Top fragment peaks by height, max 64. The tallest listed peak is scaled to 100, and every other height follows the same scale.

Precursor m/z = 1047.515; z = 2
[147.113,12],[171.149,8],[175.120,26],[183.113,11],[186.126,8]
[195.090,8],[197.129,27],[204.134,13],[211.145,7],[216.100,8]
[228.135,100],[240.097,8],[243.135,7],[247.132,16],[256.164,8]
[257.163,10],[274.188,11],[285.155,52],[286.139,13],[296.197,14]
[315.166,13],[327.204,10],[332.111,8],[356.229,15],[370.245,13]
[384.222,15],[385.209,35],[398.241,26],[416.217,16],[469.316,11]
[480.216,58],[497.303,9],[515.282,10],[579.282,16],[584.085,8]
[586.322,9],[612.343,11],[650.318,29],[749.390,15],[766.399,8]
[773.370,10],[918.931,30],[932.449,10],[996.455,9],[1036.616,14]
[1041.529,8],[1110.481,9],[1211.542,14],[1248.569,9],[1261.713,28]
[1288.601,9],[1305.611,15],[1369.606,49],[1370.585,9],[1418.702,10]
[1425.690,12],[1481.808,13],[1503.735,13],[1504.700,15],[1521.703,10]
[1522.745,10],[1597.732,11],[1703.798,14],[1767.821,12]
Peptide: GAVVGIDLGTTNSC[+57.0215]VAVM[+15.9949]EGK, confident
Molecular formula: C86H148N24O32S2
Taxon: Homo sapiens
Neutral mass: 2093.015 Da
Residues the ladder does not order: G1-V3, G9-T10, S13-C14, M18-E19
Annotated peaks: {"147.113": "y1", "186.126": "y2-18", "204.134": "y2", "228.135": "b3", "256.164": "int VVG", "286.139": "int GID", "315.166": "y3-18", "327.204": "b4", "356.229": "a5", "384.222": "b5", "385.209": "int VGID", "416.217": "y4-64", "469.316": "a6", "480.216": "y4", "497.303": "b6", "515.282": "y5-64", "579.282": "y5", "586.322": "y6-64", "612.343": "b7", "650.318": "y6", "749.390": "y7", "932.449": "y9-64", "996.455": "y9", "1110.481": "y10", "1211.542": "y11", "1305.611": "y13-64", "1369.606": "y13", "1418.702": "y14-64", "1597.732": "y15", "1767.821": "y17"}

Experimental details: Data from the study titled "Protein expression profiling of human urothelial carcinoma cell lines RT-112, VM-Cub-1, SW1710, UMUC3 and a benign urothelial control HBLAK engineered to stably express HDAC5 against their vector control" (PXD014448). The biological source of the sample is Homo sapiens. Cells lysed in urea/thiourea/CHAPS buffer, proteins stacked in acrylamide gel, in-gel trypsin digestion; label-free LC-MS on Ultimate 3000 RSLC with 2 h gradient and Q Exactive Plus, data-dependent top10; MaxQuant LFQ. Sample conditions: strain: UM-UC-3; material: cultured cells; genotype: empty vector control; health: urothelial carcinoma; medium: DMEM GlutaMAX with 10% fetal calf serum. The proteins were cleaved with trypsin. Fragmentation: HCD.